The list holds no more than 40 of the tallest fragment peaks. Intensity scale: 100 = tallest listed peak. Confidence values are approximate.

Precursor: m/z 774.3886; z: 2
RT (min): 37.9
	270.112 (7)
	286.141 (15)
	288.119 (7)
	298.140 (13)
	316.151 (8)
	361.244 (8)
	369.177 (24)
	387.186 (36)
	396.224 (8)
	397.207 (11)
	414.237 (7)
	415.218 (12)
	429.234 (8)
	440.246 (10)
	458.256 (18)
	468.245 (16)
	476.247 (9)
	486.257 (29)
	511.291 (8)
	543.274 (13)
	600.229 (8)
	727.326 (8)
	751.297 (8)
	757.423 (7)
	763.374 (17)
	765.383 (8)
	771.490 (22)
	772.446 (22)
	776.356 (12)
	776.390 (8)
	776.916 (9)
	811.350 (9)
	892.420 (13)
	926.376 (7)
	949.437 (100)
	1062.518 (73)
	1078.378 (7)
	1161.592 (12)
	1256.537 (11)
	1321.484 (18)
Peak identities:
m/z 763.374: y7
m/z 892.420: y8 +E
m/z 949.437: y9 +G
m/z 1062.518: y10 +I
m/z 1161.592: y11 +V
m/z 286.141: b3 +VAD
m/z 387.186: b4 +T
m/z 486.257: b5 +V
m/z 369.177: b4-H2O
m/z 468.245: b5-H2O
m/z 765.383: precursor-H2O^2
m/z 288.119: int(ADT)
m/z 298.140: int(DTV-H2O)
m/z 316.151: int(DTV)
m/z 429.234: int(DTVI)
Best hit: VADTVIGEGNTSAWK
Assignment confidence: 0.90
Modifications: none
Formula: C67H106N18O24
Monoisotopic mass: 1546.7627 Da
Precursor mass error: -0.1 ppm
Matched intensity: 59%
Bond coverage: 6 of 14
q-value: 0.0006
Observed mass: 1546.763 Da
Order not fixed by the main ion series: V1-D3, G9-K15

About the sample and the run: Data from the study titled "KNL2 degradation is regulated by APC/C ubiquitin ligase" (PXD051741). The sample under study is from Arabidopsis thaliana. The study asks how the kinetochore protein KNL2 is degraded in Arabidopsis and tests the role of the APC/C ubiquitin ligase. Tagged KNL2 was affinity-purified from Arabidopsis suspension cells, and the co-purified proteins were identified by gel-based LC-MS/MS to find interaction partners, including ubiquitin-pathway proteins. Sample conditions: extract: IgG bead affinity purification, in-gel tryptic digest. For digestion, trypsin was used. Acquisition was done on maXis.